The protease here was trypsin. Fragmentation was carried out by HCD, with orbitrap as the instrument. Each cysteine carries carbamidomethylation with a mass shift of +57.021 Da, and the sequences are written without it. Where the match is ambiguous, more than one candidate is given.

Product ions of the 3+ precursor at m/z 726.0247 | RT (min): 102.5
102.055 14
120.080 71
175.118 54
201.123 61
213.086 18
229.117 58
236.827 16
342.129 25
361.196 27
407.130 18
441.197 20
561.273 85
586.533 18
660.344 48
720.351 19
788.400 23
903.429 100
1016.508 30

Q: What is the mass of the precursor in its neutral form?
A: The value is 2175.052 Da, the product of (m/z − 1.00728) and 3.

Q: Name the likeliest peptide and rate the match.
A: {"EVVFSGTPDEVIDQVAEWR": 0.99}

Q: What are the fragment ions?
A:
* 102.06 = a1
* 120.08 = imm F
* 175.12 = y1
* 201.12 = a2
* 213.09 = PD internal
* 229.12 = b2
* 342.13 = PDE internal
* 361.20 = y2
* 441.20 = PDEV internal
* 561.27 = y4
* 660.34 = y5
* 720.35 = b7
* 788.40 = y6
* 903.43 = y7
* 1016.51 = y8

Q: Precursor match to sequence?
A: m/z calculated: 726.0234. Resulting error: +1.8 ppm.